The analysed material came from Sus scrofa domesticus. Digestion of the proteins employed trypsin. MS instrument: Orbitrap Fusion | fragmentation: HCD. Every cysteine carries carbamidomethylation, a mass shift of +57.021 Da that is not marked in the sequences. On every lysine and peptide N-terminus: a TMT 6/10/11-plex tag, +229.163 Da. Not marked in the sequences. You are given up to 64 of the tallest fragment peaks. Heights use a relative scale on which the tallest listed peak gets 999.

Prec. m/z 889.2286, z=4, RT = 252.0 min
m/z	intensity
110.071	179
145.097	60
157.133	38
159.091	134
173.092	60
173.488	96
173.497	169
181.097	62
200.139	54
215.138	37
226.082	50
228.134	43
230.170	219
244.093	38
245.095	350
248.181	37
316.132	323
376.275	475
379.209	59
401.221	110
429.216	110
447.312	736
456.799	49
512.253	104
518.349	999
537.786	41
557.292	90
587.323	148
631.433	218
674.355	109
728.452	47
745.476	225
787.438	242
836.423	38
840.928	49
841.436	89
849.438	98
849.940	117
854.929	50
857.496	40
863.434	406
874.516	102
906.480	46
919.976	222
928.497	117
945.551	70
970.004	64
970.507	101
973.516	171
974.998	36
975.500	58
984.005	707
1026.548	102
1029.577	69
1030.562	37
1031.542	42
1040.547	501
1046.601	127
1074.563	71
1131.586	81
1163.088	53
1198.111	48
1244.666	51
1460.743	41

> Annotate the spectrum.
* 376.275 = y1 +K
* 447.312 = y2 +A
* 518.349 = y3 +A
* 631.433 = y4 +L
* 745.476 = y5 +N
* 874.516 = y6 +E
* 945.551 = y7 +A
* 1046.601 = y8 +T
* 587.323 = b3 +LED
* 674.355 = b4 +S
* 787.438 = b5 +L
* 973.516 = b6 +W
* 1074.563 = b7 +T
* 1131.586 = b8 +G
* 1244.666 = b9 +L
* 1460.743 = b11 +TD
* 863.434 = b13^2+ +QH
* 919.976 = b14^2+ +I
* 984.005 = b15^2+ +Q
* 1040.547 = b16^2+ +I
* 1198.111 = b19^2+ +PM[Oxidation]A
* 728.452 = y5-NH3
* 857.496 = y6-NH3
* 1029.577 = y8-NH3
* 974.998 = b15-H2O^2+
* 975.500 = b15-NH3^2+
* 1031.542 = b16-H2O^2+
* 145.097 = int. TA-CO
* 173.092 = int. TA
* 200.139 = int. NL-CO
* 215.138 = int. LT
* 228.134 = int. NL
* 244.093 = int. DQ
* 245.095 = int. PM[Oxidation]
* 316.132 = int. PM[Oxidation]A
* 379.209 = int. QHI
* 429.216 = int. IPM[Oxidation]A
* 110.071 = imm H
* 159.091 = imm W
* 230.170 = tag ion

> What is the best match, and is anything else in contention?
LEDSLWTGLTDQHIQIPM[Oxidation]AITAENLAAK, probability 0.99

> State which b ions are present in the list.
b3, b4, b5, b6, b7, b8, b9, b11, b13, b14, b15, b16 and b19.

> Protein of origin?
Acetyl-CoA acyltransferase 2 (ACAA2, A0A8D0NUH5), residues 144 to 171.

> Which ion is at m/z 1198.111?
At m/z 1198.111 the ion is b19^2+, which denotes the first 19 residues (LEDSLWTGLTDQHIQIPMA), charge 2+.

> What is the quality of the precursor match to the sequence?
The deviation from the calculated m/z of 889.2299 is -1.4 ppm.